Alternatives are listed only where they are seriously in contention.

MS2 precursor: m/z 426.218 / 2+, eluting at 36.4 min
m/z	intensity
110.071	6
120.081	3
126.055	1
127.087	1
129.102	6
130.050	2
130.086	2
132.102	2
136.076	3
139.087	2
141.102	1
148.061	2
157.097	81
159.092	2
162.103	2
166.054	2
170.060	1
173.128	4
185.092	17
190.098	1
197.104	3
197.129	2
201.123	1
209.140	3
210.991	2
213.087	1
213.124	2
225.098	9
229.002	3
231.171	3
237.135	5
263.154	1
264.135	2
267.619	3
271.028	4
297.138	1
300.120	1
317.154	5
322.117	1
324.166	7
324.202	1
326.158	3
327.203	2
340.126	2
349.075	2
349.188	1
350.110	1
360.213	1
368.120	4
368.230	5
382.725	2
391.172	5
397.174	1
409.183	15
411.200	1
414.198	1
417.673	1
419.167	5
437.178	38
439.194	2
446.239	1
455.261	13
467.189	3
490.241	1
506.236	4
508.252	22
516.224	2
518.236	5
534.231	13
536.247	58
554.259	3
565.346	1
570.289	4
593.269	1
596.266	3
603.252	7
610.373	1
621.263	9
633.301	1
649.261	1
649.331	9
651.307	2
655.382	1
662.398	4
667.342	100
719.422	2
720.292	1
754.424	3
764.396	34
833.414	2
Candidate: SPPDSHVL
Conf.: 99%
Also possible: none in contention
Modified residues: none
Chemical formula: C37H58N10O13
Share of listed intensity explained: 72%
Protein: Alpha-2-HS-glycoprotein (AHSG, P02765)
Ions assigned:
  132.102 y1
  231.171 y2
  368.230 y3
  455.261 y4
  570.289 y5
  667.342 y6
  764.396 y7
  185.092 b2
  397.174 b4
  621.263 b6
  649.331 y6-H2O
  264.135 b3-H2O
  603.252 b6-H2O
  157.097 a2
  593.269 a6
  197.104 SH-CO internal
  209.140 HV-CO internal
  213.087 PD internal
  225.098 SH internal
  237.135 HV internal
  300.120 PDS internal
  322.117 DSH-H2O internal
  324.166 SHV internal
  340.126 DSH internal
  437.178 PDSH internal
  439.194 DSHV internal
  534.231 PPDSH internal
  536.247 PDSHV internal
  633.301 PPDSHV internal
  110.071 imm H

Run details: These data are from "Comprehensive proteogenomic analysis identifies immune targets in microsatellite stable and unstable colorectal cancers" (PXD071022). Species of origin: Homo sapiens. The sample: material: primary tumor tissue (colon); clinical group: colorectal adenocarcinoma; extract: HLA class I peptides (W6/32 immunoprecipitation). Digestion: none; peptides measured without protease treatment. The instrument in this experiment was Orbitrap Ascend.